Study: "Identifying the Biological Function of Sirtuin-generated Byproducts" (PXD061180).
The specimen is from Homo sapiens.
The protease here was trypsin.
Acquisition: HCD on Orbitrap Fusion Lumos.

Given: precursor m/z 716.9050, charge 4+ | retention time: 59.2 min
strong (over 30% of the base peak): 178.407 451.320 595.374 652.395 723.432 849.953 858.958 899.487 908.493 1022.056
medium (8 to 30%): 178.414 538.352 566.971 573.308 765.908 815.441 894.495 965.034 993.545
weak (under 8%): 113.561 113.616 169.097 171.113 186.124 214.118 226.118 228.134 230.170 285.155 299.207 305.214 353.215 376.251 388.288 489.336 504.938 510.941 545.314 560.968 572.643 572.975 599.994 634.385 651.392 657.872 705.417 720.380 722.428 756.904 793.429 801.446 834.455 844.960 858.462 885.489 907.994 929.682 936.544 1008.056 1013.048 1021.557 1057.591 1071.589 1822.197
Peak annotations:
451.320,y1
538.352,y2
595.374,y3
652.395,y4
723.432,y5
936.544,y8
376.251,b1
489.336,b2
705.417,b4
834.455,b5
545.314,b7^2
657.872,b9^2
765.908,b11^2
815.441,b12^2
858.958,b13^2
908.493,b14^2
965.034,b15^2
993.545,b16^2
1022.056,b17^2
1071.589,b18^2
634.385,y4-H2O
353.215,y5-H2O^2
756.904,b11-H2O^2
849.953,b13-H2O^2
899.487,b14-H2O^2
1013.048,b17-H2O^2
171.113,internal IG
214.118,internal GGV
226.118,internal PQ
228.134,internal IGG
285.155,internal GGVA
305.214,tag ion
Sequence: (tmtpro)-ALSEEVRPQDTVSVIGGVAGGSK(tmtpro) (99%)
PTMs: a TMTpro tag on the N-terminus and a TMTpro tag on K23 | Molecular formula: C111[13C]14H212N30[15N]4O41 | Theoretical neutral mass: 2863.5900 Da | Precursor error: +0.3 ppm | Explained intensity: 76% | From protein: Puromycin-sensitive aminopeptidase (NPEPPS, P55786) | Protein positions: 799-821 | Termini: one end was not made by the enzyme | Stretches of unproven order: S3-E4, V6-R7, P8-Q9, D10-T11